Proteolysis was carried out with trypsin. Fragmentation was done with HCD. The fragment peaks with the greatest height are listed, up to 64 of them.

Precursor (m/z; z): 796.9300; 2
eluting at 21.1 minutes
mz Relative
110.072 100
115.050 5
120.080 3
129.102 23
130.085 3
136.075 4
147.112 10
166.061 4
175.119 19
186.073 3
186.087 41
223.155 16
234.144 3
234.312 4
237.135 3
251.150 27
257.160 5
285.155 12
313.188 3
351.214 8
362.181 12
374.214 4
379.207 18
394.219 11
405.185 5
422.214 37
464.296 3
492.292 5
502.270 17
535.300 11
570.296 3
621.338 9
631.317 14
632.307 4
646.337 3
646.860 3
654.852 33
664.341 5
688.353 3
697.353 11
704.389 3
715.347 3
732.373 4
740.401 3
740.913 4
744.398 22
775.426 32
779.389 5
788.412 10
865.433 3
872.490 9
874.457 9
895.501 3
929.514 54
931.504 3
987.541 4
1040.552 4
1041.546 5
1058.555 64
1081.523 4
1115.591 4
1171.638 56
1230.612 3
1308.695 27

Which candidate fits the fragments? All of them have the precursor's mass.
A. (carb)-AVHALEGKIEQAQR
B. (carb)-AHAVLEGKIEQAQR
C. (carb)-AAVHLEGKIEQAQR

C; (carb)-AAVHLEGKIEQAQR. Totals of matched b and y ions: 13 for A, 13 for B and 18 for C.

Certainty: 99%
Ion assignments: immonium H at 110.072; b_1 at 115.050; y_1 at 175.119; b_2 at 186.087; internal HL-CO at 223.155; internal VH at 237.135; internal HL at 251.150; a_3 at 257.160; b_3 at 285.155; y_3 at 374.214; a_4 at 394.219; b_4 at 422.214; y_4 at 502.270; b_5 at 535.300; y_5 at 631.317; y_11++ at 654.852; b_6 at 664.341; y_12++ at 704.389; y_6 at 744.398; p-NH3++ at 788.412; y_7 at 872.490; y_8 at 929.514; y_9-H2O at 1040.552; y_9 at 1058.555; y_10 at 1171.638; y_11 at 1308.695